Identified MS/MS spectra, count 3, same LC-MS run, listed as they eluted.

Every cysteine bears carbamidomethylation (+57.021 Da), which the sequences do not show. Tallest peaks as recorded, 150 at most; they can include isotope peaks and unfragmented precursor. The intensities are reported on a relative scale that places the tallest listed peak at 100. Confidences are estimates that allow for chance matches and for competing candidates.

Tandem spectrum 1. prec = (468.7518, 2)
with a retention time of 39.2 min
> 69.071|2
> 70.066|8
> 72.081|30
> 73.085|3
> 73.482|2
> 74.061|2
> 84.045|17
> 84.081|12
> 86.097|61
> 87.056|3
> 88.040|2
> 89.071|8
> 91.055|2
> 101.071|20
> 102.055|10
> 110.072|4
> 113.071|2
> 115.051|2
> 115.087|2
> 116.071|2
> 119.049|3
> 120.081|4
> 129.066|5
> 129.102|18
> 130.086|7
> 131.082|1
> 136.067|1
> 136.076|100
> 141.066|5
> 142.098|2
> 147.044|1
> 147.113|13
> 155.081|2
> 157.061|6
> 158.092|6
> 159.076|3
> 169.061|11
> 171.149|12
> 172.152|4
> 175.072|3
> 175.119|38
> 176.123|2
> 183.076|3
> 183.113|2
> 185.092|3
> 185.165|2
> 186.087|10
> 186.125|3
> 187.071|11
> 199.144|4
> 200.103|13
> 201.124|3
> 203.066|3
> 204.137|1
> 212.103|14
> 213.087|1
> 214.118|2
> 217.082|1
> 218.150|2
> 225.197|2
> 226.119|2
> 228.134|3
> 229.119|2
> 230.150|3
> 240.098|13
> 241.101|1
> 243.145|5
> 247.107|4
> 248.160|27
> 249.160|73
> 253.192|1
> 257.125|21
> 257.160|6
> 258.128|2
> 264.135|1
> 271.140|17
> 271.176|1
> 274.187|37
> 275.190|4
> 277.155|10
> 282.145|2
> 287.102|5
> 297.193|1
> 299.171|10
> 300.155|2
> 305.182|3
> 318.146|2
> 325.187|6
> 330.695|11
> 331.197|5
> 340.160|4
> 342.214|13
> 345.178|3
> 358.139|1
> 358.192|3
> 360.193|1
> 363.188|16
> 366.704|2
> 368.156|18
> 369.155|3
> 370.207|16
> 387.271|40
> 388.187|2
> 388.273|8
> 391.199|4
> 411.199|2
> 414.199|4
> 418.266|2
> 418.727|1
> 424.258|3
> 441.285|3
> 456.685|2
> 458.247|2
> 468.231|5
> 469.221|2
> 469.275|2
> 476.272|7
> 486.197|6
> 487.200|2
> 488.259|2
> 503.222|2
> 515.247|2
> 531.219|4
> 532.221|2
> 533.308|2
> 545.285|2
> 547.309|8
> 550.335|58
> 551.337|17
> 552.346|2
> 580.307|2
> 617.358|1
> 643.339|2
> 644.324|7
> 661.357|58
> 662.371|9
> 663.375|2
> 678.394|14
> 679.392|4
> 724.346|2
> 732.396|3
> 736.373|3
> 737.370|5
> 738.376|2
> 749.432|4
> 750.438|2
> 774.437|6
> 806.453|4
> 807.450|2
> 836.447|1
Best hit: EGAQYIVR as its M+1 isotope (confidence 0.99)
Interpreted peaks:
72.081	Imm-V
73.085	Imm-V 13C
84.045	Imm-E-H2O
86.097	Imm-L/I
101.071	Imm-Q
102.055	a1
129.066	int GA
136.076	Imm-Y
158.092	y1-NH3
159.076	a2
169.061	b2-H2O
175.119	y1
176.123	y1 13C
187.071	b2
200.103	int AQ
240.098	b3-H2O
241.101	b3-H2O 13C
249.160	int YI-CO
257.125	int GAQ
257.160	y2-NH3
258.128	int GAQ 13C
274.187	y2
275.190	y2 13C
277.155	int YI
366.704	y6-NH3^2
368.156	b4-H2O
387.271	y3
388.273	y3 13C
531.219	b5-H2O
532.221	b5-H2O 13C
533.308	y4-NH3
550.335	y4
551.337	y4 13C
678.394	y5
679.392	y5 13C
749.432	y6
750.438	y6 13C
806.453	y7
807.450	y7 13C

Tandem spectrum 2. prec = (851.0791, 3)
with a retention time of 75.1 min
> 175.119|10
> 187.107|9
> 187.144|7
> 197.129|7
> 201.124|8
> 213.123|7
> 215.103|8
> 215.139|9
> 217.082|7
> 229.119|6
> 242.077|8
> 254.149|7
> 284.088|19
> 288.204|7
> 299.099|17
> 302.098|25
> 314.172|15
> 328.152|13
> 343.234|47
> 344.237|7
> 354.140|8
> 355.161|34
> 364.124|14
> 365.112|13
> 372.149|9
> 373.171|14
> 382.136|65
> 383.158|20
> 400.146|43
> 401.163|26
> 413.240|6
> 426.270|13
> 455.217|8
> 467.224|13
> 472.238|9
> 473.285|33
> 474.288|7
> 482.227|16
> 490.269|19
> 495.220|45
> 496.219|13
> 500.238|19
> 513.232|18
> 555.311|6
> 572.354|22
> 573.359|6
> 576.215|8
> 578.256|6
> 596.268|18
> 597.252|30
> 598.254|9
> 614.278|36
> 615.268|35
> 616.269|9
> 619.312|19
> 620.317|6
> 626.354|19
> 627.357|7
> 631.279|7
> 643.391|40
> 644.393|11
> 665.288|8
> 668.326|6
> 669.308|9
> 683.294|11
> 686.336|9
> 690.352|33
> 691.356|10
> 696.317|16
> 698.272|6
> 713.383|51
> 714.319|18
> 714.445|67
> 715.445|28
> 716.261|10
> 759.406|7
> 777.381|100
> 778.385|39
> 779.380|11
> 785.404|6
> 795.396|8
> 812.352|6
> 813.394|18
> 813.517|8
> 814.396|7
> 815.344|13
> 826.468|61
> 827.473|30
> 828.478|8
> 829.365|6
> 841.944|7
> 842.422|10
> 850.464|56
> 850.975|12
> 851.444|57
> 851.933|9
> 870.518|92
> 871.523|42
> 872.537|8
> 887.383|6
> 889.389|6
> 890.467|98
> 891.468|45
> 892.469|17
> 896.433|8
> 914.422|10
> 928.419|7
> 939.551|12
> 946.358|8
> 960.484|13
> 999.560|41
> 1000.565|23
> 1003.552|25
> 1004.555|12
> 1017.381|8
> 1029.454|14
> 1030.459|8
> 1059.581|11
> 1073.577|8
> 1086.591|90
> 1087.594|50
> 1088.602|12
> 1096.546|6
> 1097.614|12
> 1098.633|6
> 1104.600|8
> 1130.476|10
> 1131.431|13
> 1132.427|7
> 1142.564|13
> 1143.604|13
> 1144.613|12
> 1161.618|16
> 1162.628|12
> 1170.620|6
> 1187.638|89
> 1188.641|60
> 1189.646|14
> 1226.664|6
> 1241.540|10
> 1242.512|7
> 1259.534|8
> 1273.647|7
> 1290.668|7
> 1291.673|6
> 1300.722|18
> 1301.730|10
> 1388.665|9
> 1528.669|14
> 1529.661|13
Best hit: EGDVVDVVTDTEEGTILSAEM[+15.9949]PVK as its M+2 isotope (confidence 0.99)
Interpreted peaks:
284.088	b3-H2O
302.098	b3
314.172	int DVV
343.234	y3
344.237	y3 13C
373.171	a4
383.158	b4-H2O
401.163	b4
413.240	int VVDV
426.270	y4-CH4SO
472.238	a5
482.227	b5-H2O
490.269	y4
500.238	b5
555.311	y5-CH4SO
597.252	b6-H2O
598.254	b6-H2O 13C
615.268	b6
616.269	b6 13C
619.312	y5
620.317	y5 13C
626.354	y6-CH4SO
627.357	y6-CH4SO 13C
686.336	a7
690.352	y6
691.356	y6 13C
696.317	b7-H2O
713.383	y7-CH4SO
714.319	b7
777.381	y7
778.385	y7 13C
785.404	a8
795.396	b8-H2O
813.394	b8
814.396	b8 13C
826.468	y8-CH4SO
827.473	y8-CH4SO 13C
828.478	y8-CH4SO 13C2
890.467	y8
891.468	y8 13C
892.469	y8 13C2
896.433	b9-H2O
939.551	y9-CH4SO
1003.552	y9
1004.555	y9 13C
1086.591	y10-H2O
1087.594	y10-H2O 13C
1088.602	y10-H2O 13C2
1097.614	y11-CH4SO
1104.600	y10
1143.604	y11-H2O
1144.613	y11-H2O 13C
1161.618	y11
1162.628	y11 13C
1226.664	y12-CH4SO
1241.540	b12-H2O
1273.647	y12-NH3
1290.668	y12
1291.673	y12 13C
1528.669	b15-H2O
1529.661	b15-H2O 13C

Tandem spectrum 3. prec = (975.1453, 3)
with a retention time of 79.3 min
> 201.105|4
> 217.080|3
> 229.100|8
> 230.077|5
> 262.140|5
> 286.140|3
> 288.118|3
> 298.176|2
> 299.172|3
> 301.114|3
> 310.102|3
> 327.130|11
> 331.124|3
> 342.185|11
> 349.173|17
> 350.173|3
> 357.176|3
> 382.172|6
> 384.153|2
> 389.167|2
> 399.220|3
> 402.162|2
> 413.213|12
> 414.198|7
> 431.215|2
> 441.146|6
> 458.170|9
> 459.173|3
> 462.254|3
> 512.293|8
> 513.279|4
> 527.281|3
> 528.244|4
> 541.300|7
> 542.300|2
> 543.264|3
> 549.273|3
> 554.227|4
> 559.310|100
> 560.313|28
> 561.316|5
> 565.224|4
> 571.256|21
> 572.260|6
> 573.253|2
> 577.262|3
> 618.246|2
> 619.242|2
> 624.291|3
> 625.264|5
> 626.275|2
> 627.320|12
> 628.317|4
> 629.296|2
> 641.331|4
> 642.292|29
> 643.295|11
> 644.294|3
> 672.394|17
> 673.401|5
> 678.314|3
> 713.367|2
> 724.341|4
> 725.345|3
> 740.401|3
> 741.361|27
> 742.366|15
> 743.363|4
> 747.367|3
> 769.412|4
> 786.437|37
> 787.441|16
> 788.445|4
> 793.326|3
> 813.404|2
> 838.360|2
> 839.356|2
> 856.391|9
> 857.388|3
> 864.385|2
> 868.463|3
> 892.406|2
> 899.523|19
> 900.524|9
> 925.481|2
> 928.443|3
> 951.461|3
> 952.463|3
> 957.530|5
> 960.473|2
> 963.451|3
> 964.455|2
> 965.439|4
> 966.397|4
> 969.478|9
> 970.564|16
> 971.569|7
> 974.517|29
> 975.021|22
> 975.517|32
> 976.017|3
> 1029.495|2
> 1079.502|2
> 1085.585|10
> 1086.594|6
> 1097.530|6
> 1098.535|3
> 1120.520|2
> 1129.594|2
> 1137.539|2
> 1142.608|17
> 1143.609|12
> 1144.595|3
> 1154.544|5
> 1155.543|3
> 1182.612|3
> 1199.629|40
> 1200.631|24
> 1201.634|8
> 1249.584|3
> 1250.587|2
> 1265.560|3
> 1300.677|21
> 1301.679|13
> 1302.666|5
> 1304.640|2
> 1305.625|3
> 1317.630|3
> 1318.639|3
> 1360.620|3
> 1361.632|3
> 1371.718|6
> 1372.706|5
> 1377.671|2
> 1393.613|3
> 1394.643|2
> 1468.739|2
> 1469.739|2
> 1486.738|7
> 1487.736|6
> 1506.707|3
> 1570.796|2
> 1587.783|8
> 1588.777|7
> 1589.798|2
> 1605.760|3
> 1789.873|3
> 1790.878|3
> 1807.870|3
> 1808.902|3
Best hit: NDPM[+15.9949]LAVDIQGYTDATGGDAINLPLSDK as its M+3 isotope (confidence 0.85)
Interpreted peaks:
217.080	int TD
230.077	b2
262.140	y2
286.140	int AVD
288.118	int TDA
298.176	int PLS
299.172	int IQG
301.114	int GGDA
310.102	b3-NH3
327.130	b3
331.124	int TGGD
349.173	y3
357.176	int DIQ
389.167	int TDAT
414.198	int DIQG
462.254	y4
541.300	y5-H2O
542.300	y5-H2O 13C
559.310	y5
560.313	y5 13C
561.316	y5 13C2
672.394	y6
673.401	y6 13C
769.412	y7-NH3
786.437	y7
787.441	y7 13C
788.445	y7 13C2
899.523	y8
900.524	y8 13C
970.564	y9
971.569	y9 13C
1085.585	y10
1086.594	y10 13C
1142.608	y11
1143.609	y11 13C
1182.612	y12-NH3
1199.629	y12
1200.631	y12 13C
1201.634	y12 13C2
1300.677	y13
1301.679	y13 13C
1371.718	y14
1468.739	y15-H2O
1469.739	y15-H2O 13C
1486.738	y15
1487.736	y15 13C
1587.783	y16
1588.777	y16 13C
1789.873	y18-H2O
1790.878	y18-H2O 13C
1807.870	y18

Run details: The specimen is from Segatella baroniae B14. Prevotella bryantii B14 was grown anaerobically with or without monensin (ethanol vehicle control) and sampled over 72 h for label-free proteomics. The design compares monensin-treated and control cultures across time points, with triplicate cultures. The digestion used trypsin. Instrument used: Q Exactive HF. Fragmentation used: HCD.